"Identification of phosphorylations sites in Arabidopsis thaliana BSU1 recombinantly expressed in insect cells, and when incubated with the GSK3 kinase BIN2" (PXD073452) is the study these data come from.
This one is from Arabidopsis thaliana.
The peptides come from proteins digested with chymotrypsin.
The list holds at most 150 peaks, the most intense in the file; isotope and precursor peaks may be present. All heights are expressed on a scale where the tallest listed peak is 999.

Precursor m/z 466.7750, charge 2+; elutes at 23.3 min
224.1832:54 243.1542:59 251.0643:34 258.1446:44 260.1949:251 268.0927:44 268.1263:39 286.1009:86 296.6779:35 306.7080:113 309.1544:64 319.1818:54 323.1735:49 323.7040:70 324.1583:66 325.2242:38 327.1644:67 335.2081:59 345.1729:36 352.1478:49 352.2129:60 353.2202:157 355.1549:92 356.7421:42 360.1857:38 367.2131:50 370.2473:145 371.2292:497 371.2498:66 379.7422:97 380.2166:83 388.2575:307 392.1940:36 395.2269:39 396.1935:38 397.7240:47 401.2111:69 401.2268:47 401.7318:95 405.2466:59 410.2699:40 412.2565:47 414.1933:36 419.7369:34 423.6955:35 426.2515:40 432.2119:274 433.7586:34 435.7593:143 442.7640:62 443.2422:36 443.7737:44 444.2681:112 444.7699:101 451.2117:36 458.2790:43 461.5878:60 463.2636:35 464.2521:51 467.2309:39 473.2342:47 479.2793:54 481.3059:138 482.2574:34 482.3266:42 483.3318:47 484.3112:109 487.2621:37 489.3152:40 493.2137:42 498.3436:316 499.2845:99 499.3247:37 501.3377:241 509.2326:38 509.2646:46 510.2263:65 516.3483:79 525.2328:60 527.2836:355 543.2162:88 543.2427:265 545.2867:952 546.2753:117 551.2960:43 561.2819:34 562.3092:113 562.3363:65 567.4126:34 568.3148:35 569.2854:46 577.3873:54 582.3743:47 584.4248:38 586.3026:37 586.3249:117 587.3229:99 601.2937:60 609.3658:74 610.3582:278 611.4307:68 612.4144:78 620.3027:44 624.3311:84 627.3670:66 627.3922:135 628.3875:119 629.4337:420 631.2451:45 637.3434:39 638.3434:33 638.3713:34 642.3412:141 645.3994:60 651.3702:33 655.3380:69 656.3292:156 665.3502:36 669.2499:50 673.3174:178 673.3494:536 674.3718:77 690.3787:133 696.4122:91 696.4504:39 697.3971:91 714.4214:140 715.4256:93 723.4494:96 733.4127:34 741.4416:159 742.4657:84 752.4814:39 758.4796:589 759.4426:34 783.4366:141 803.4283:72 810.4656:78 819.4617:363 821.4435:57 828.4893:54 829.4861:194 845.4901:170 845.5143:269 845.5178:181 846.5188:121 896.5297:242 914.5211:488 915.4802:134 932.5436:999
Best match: SSEKIQKL (high)
Elemental formula: C40H73N11O14 | Theoretical neutral mass: 931.5338 Da | Intensity explained: 45% | Bonds covered: 7 of 7 | Neutral mass: 931.535 Da | Order not fixed by the main ion series: none
Annotated peaks:
260.1949  y2
388.2575  y3
501.3377  y4
629.4337  y5
758.4796  y6
379.7422  y6^2+
845.5143  y7
432.2119  b4
545.2867  b5
673.3494  b6
401.2268  b7^2+
370.2473  y3-H2O
371.2292  y3-NH3
483.3318  y4-H2O
484.3112  y4-NH3
612.4144  y5-NH3
306.7080  y5-NH3^2+
741.4416  y6-NH3
828.4893  y7-NH3
286.1009  b3-H2O
414.1933  b4-H2O
527.2836  b5-H2O
655.3380  b6-H2O
656.3292  b6-NH3
783.4366  b7-H2O
932.5436  precursor
498.3436  KIQK internal
499.2845  EKIQ internal
371.2498  y3-H2O 13C
846.5188  y7 13C